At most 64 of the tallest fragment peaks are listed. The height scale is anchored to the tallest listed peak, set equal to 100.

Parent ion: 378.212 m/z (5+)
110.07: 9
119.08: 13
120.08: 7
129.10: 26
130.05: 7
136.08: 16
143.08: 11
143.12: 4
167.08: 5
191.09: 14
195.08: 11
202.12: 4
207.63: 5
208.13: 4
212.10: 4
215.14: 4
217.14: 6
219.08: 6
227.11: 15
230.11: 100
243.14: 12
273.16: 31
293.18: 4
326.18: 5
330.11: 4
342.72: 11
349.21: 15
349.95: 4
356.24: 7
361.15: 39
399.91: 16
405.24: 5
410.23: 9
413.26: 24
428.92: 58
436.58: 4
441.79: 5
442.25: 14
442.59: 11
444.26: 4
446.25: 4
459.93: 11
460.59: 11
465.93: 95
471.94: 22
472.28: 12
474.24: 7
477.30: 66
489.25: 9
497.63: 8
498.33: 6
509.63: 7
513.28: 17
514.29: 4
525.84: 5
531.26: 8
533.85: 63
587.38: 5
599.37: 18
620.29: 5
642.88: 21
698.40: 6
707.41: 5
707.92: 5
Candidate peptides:
* TQMLESMIKKPRPTRA [very high, 99%]
PTMs: none; Explained intensity: 53%; Backbone bonds with an ion: 10 of 15; Protein: Pyruvate kinase PKM (PKM, P14618); Position in protein: 328-343; Organism: Homo sapiens; Precursor neutral mass: 1886.024 Da
Annotated peaks:
444.26,y4
349.21,y6^2 +PR
413.26,y7^2 +K
477.30,y8^2 +K
533.85,y9^2 +I
356.24,y9^3
599.37,y10^2 +M
399.91,y10^3
642.88,y11^2 +S
428.92,y11^3
707.41,y12^2 +E
471.94,y12^3
509.63,y13^3 +L
230.11,b2 +TQ
361.15,b3 +M
474.24,b4 +L
698.40,y12-H2O^2
212.10,b2-H2O
202.12,a2
446.25,a4
191.09,int. SM-CO
219.08,int. SM
707.92,y12^2 isotope
Further peaks fit a co-eluting peptide: ADRVAMYVHA, 3+, precursor 378.19. Ions: y2 227.11, y3 326.18, y4 489.25, b5 513.28, y5 620.29

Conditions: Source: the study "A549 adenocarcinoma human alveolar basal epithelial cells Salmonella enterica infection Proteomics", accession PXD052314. Species listed for the study: Escherichia coli and Homo sapiens. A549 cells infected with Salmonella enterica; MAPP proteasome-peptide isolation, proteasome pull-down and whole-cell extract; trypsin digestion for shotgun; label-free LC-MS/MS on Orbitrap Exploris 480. Sample details: strain: A549; material: cells. The peptides were analyzed without enzymatic digestion. The peptide ions were fragmented by HCD; the mass spectrometer was Orbitrap Exploris 480.